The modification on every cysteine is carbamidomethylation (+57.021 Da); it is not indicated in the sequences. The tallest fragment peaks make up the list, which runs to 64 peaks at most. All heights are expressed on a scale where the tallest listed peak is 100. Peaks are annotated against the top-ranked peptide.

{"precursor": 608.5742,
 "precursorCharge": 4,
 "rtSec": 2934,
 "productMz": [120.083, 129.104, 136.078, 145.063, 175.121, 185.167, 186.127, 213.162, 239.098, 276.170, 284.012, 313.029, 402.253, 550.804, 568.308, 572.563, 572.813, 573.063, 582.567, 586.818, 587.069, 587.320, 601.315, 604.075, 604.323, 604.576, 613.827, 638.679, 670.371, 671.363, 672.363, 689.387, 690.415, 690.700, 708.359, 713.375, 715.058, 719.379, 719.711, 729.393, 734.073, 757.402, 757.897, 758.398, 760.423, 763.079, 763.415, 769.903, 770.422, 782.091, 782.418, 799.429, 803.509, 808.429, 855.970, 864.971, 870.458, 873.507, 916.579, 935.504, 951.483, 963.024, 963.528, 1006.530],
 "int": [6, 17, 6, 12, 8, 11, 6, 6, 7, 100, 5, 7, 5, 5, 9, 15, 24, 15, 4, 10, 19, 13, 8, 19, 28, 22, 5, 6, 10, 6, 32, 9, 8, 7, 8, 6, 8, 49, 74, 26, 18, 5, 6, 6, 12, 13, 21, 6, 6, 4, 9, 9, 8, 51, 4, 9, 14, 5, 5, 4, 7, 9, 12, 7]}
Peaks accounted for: 175.121 -> y1 +R, 276.170 -> y2 +T, 613.827 -> y10²⁺, 670.371 -> y11²⁺ +I, 770.422 -> y13²⁺ +SI, 638.679 -> y16³⁺ +SMR, 672.363 -> y17³⁺ +T, 715.058 -> y18³⁺ +K, 734.073 -> y19³⁺ +G, 550.804 -> y19⁴⁺, 763.079 -> y20³⁺ +S, 572.563 -> y20⁴⁺, 782.091 -> y21³⁺ +G, 586.818 -> y21⁴⁺, 145.063 -> b2 +SG, 719.379 -> b20³⁺, 601.315 -> y5-NH3, 604.075 -> prec-H2O⁴⁺, 604.323 -> prec-NH3⁴⁺, 120.083 -> imm. F, 136.078 -> imm. Y, 572.813 -> y20⁴⁺ iso1, 573.063 -> y20⁴⁺ iso2, 587.069 -> y21⁴⁺ iso1, 587.320 -> y21⁴⁺ iso2, 604.576 -> prec-NH3⁴⁺ iso1, 719.711 -> b20³⁺ iso1, 763.415 -> y20³⁺ iso1, 782.418 -> y21³⁺ iso1
Top hit: SGSGKTSMRSIIFANYIARDTR - 0.99
Modifications: none; Molecular formula: C103H171N33O33S; Error: +9.8 ppm; Intensity explained: 63%; Bond coverage: 11 of 21

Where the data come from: The sample was prepared from Homo sapiens. For digestion, trypsin was used. The technique used to fragment the peptides was HCD.